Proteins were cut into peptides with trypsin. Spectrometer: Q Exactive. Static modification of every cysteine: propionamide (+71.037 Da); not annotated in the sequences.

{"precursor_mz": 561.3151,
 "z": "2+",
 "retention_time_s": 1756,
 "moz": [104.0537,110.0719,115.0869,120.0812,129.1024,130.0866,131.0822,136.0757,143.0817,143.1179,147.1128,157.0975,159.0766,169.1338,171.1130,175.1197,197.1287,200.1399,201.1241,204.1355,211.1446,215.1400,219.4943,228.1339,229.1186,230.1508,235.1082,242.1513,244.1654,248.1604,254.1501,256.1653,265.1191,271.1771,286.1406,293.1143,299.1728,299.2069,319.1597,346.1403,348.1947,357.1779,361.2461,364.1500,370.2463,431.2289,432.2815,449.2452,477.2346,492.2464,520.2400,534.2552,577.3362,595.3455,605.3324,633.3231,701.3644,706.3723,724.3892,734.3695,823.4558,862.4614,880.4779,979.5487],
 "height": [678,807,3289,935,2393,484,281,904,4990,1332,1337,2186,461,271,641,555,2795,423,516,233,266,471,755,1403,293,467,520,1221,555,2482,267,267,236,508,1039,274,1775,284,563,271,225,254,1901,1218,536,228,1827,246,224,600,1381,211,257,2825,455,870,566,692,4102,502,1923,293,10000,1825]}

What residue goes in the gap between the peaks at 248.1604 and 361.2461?
Gap: 113.0857 | Match: leucine or isoleucine (L/I) | Residue mass: 113.0841

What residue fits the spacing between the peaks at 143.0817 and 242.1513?
gap=99.0696; residue=valine (V); residue mass=99.0684

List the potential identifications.
AAVGVEYALTK (confidence 99%)

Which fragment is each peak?
a2 = 115.0869, y1-H2O = 129.1024, y1-NH3 = 130.0866, imm(Y) = 136.0757, b2 = 143.0817, int AV-CO = 143.1179, y1 = 147.1128, int VG = 157.0975, int AV = 171.1130, int LT-H2O = 197.1287, int VE-CO = 201.1241, int LT = 215.1400, int AVG = 228.1339, int VE = 229.1186, y2-H2O = 230.1508, int YA = 235.1082, b3 = 242.1513, y2 = 248.1604, int VGV = 256.1653, int EY-CO = 265.1191, a4 = 271.1771, int GVE = 286.1406, int EY = 293.1143, b4 = 299.1728, int EYA-H2O = 346.1403, int YAL = 348.1947, y3 = 361.2461, int EYA = 364.1500, y4 = 432.2815, int EYAL = 477.2346, y5-H2O = 577.3362, y5 = 595.3455, y6-H2O = 706.3723, y6 = 724.3892, y7 = 823.4558, y8-H2O = 862.4614, y8 = 880.4779, y9 = 979.5487

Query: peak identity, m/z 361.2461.
The signal at m/z 361.2461 corresponds to y3, namely the last 3 residues (LTK), charge 1+.

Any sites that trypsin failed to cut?
None present.

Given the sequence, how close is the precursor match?
Using the theoretical m/z of 561.3137, one obtains an error of +2.5 ppm.

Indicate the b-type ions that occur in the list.
b2, b3 and b4.